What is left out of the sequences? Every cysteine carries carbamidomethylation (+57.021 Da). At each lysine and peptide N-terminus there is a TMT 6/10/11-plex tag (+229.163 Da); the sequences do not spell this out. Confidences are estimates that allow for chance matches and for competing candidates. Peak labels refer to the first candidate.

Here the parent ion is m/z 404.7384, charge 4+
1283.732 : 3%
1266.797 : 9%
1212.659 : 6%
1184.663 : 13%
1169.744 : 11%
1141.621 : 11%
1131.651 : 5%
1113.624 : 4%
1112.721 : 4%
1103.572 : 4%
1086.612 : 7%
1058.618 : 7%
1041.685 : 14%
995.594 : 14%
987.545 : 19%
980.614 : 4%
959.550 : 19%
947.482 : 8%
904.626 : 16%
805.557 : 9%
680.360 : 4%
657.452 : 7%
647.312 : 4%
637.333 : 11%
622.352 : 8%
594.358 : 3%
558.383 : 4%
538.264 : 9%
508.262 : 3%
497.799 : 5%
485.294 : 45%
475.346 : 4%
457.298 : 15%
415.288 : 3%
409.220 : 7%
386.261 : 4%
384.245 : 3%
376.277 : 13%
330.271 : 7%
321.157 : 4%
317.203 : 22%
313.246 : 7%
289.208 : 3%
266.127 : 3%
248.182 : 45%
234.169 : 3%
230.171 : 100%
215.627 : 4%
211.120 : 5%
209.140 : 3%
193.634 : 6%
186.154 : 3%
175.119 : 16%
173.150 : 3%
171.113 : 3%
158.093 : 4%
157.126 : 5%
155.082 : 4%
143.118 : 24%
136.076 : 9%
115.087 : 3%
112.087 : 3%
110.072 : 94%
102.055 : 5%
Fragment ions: y1 +R (175.119) | y3 +AY (409.220) | y4 +E (538.264) | y5 +V (637.333) | y6++ +K (497.799) | y7 +H (1131.651) | b1 +S (317.203) | b3 +PA (485.294) | b4 +H (622.352) | y1-NH3 (158.093) | y2-NH3 (321.157) | a1 (289.208) | a2 (386.261) | a3 (457.298) | a4 (594.358) | E immonium (102.055) | H immonium (110.072) | R-NH3 immonium (112.087) | Y immonium (136.076) | tag ion (230.171)
Possible peptides: {"SPAHKVEAYR": "high, 99%"}
Modified residues: only the fixed ones; Molecular formula: C67[13C]8H120N18[15N]2O19; Calculated mass: 1614.9248 Da; Error: -0.2 ppm; Share of listed intensity explained: 51%; Bonds covered: 7 of 9; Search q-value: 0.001; Protein match: Fidgetin (FIGN, Q5HY92); Species: Homo sapiens; Measured neutral mass: 1614.924 Da; Residues the ladder does not order: P2-A3, A8-Y9

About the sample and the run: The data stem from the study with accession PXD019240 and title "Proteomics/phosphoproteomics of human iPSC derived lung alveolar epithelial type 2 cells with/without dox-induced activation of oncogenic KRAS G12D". This one is from Homo sapiens. Sample conditions: strain: iPSC line with NKX2-1 GFP and SFTPC tdTomato reporters; material: iPSC-derived alveolar epithelial type 2 cells; genotype: doxycycline-inducible KRAS G12D in AAVS1; extract: whole proteome; tmt mix: doxycycline vs vehicle. The peptides come from proteins digested with trypsin. The measurements were made on Q Exactive HF-X. Fragments with a clear isotope pattern were recalculated as singly charged ions.